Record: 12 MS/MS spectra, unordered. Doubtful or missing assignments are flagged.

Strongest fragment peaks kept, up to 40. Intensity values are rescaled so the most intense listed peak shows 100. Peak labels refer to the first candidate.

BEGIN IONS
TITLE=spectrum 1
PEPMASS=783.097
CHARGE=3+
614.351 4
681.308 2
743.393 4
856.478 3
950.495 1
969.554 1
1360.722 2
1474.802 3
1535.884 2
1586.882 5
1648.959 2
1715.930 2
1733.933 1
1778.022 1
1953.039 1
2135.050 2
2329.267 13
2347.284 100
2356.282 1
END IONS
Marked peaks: y5 (614.351) | b5-H2O (681.308) | y6 (743.393) | y7 (856.478) | b7-H2O (950.495) | y8 (969.554) | b11-H2O (1360.722) | y13 (1535.884) | b13-H2O (1586.882) | y14 (1648.959) | b14-H2O (1715.930) | b14 (1733.933) | y15 (1778.022) | prec (2347.284)
Matches:
  EPEK[hydroxyisobutyryl]EIRPALELLEPIEQK (0.35)

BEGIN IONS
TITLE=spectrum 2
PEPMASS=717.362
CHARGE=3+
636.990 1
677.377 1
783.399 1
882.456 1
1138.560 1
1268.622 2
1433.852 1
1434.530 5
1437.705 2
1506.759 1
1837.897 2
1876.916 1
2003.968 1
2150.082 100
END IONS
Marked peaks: nothing assigned
Matches: no confident match

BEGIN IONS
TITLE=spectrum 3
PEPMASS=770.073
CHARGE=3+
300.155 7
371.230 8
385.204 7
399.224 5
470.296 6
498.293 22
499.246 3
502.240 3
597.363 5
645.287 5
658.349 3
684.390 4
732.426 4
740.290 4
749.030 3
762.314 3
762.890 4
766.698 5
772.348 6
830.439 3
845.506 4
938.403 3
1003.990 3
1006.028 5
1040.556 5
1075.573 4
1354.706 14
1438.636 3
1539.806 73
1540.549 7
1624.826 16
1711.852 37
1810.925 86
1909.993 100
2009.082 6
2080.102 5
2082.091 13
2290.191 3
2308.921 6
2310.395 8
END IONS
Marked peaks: b3 (300.155) | a4 (371.230) | b4 (399.224) | a5 (470.296) | b5 (498.293) | b6 (597.363) | b7 (684.390) | y18²⁺ (1040.556) | y8 (1075.573) | y13 (1624.826) | y14 (1711.852) | y15 (1810.925) | y16 (1909.993) | y17 (2009.082) | y18 (2080.102)
Matches:
  LDAVVVSTDYGLAPK[hydroxyisobutyryl]HHFPR (0.30)

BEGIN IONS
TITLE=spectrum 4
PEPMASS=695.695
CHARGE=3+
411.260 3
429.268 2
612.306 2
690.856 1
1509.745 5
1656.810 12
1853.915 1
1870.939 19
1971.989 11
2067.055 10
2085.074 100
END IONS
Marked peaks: b3-H2O (411.260) | b3 (429.268) | y5 (612.306) | y12²⁺ (690.856) | y13 (1509.745) | y14 (1656.810) | y15-NH3 (1853.915) | y15 (1870.939) | y16 (1971.989) | prec (2085.074)
Matches:
  ITK[hydroxyisobutyryl]FENAFLSHVISQHQ (0.40)

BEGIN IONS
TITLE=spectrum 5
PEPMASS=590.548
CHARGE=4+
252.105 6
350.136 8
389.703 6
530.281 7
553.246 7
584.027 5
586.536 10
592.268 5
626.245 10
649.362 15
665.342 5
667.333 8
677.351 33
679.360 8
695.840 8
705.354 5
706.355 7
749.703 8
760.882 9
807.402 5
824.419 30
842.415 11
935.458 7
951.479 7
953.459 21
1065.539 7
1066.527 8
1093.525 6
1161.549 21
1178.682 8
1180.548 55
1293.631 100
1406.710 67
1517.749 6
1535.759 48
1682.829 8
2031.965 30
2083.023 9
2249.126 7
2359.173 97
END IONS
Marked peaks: internal-SDF (350.136) | b4 (530.281) | y5 (592.268) | b5 (677.351) | y6 (705.354) | b6-NH3 (807.402) | b6 (824.419) | y7 (842.415) | b7-H2O (935.458) | b7 (953.459) | y9 (1093.525) | y10 (1180.548) | y11 (1293.631) | y12 (1406.710) | b12 (1517.749) | y13 (1535.759) | y14 (1682.829) | y17 (2031.965) | prec (2359.173)
Matches:
  IK[hydroxyisobutyryl]SDFFELLSNHHLDSQSR (0.60)

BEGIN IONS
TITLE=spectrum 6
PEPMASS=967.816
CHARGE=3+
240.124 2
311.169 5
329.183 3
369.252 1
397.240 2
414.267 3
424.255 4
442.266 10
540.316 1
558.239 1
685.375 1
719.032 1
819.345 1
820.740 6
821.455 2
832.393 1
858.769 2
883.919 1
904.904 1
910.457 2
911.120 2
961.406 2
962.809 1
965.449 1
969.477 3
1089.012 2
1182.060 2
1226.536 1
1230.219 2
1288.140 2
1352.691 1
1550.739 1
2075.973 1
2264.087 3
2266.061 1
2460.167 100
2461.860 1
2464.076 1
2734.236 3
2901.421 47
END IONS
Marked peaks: b4-H2O (311.169) | b4 (329.183) | b5-H2O (424.255) | b5 (442.266) | y22³⁺ (911.120) | y7 (965.449) | y16²⁺ (1089.012) | y18²⁺ (1182.060) | y11 (1550.739) | y15 (2075.973) | y17 (2264.087) | y19 (2460.167) | prec (2901.421)
Matches:
  GLSAIPVSTFYSQPHHK[hydroxyisobutyryl]DFDHYIR (0.35)

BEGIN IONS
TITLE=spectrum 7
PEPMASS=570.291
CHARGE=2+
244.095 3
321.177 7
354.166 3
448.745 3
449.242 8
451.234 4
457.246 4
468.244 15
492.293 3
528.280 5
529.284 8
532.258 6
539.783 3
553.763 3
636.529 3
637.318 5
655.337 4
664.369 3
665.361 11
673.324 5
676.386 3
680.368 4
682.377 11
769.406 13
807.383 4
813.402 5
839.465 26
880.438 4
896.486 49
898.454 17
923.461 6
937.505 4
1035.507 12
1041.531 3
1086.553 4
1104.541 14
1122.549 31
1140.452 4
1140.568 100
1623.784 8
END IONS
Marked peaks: b2 (244.095) | y7²⁺ (448.745) | y3 (457.246) | y4 (528.280) | y6 (839.465) | y7 (896.486)
Matches:
  NEGPK[hydroxyisobutyryl]AFYK (0.90)
Formula: C53H78N12O16

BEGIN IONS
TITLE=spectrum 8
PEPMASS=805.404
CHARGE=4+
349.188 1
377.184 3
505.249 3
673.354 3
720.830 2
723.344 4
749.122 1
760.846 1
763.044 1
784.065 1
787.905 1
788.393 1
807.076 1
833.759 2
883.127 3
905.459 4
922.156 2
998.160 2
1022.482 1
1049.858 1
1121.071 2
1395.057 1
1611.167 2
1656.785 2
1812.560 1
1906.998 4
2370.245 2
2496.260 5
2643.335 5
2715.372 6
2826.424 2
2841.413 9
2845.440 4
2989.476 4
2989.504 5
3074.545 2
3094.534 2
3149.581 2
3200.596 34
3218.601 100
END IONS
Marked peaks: a4 (349.188) | b4 (377.184) | b5 (505.249) | b7 (723.344) | y23³⁺ (905.459) | y27³⁺ (1049.858) | y16 (1906.998) | y21 (2496.260) | y22 (2643.335) | y25 (2989.476) | prec (3218.601)
Matches:
  AGTFQAFEQFGQQLLAHGHYASPEIK[hydroxyisobutyryl]EK (0.20)
  AGTFQAFEQFGQQLLAHGHYASPEIKEK[hydroxyisobutyryl] (0.10)

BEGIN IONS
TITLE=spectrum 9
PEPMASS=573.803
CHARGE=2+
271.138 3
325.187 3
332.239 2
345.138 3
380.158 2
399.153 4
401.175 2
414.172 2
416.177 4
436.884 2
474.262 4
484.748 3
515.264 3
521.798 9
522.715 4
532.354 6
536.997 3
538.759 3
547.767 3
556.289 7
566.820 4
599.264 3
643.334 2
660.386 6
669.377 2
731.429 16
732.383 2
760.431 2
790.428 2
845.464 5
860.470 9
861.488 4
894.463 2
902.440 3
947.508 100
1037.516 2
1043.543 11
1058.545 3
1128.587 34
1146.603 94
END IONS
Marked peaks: internal-QSE (345.138) | b4-NH3 (399.153) | b4 (416.177) | y8²⁺ (474.262) | y5 (660.386) | y6 (731.429) | y7 (860.470) | y8 (947.508) | y9-NH3 (1058.545) | prec (1146.603)
Matches:
  AQSEAEKLAK[Lactyl] (0.20)
  AQSEAEK[Lactyl]LAK (0.15)

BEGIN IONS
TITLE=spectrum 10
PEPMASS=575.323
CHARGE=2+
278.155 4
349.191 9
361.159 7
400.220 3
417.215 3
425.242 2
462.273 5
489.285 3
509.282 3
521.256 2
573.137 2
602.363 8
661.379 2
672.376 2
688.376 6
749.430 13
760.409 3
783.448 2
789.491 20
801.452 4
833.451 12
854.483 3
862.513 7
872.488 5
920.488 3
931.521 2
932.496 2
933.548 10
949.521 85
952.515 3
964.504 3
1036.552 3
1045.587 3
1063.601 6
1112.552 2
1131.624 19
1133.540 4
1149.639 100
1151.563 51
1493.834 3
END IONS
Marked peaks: y2 (278.155) | y3 (349.191) | b3 (361.159) | y4 (462.273) | b5 (688.376) | b6-H2O (783.448) | y6 (789.491) | b6 (801.452) | b7-H2O (854.483) | b7 (872.488) | y7-NH3 (932.496) | y7 (949.521) | y8-NH3 (1045.587) | prec (1149.639)
Matches:
  SIC[Carbamidomethyl]K[hydroxyisobutyryl]ILAMK (0.60)

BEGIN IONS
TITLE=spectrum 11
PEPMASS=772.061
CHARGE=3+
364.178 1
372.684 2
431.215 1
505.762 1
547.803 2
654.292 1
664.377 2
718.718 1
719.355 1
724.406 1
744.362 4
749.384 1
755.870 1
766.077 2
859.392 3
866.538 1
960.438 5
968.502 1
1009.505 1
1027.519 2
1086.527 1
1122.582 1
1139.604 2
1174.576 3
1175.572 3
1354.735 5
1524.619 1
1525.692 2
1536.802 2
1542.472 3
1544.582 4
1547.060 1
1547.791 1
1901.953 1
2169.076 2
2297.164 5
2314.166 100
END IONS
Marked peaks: y6²⁺ (372.684) | b6 (664.377) | y6 (744.362) | y7 (859.392) | y8 (960.438) | b9-H2O (1009.505) | b9 (1027.519) | b10-H2O (1122.582) | y9 (1174.576) | y9 iso1 (1175.572) | b11 (1354.735) | prec (2314.166)
Matches:
  AQTLHLFDTLK[hydroxyisobutyryl]TDPESFHK (0.40)

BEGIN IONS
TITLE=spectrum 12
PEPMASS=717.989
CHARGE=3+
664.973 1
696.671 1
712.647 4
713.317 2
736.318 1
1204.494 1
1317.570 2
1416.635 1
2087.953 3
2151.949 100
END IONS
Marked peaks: y6 (736.318) | b9 (1204.494) | b10 (1317.570) | b11 (1416.635) | prec (2151.949)
Matches:
  C[Carbamidomethyl]PNC[Carbamidomethyl]GTHYK[hydroxyisobutyryl]LVPHQM[Oxidation]AH (0.35)

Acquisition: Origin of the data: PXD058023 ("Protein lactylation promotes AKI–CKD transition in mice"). The sample was taken from Mus musculus. Enzyme: trypsin. Instrument of acquisition: timsTOF Pro. The software merged each recognised isotope cluster into one peak at charge 1.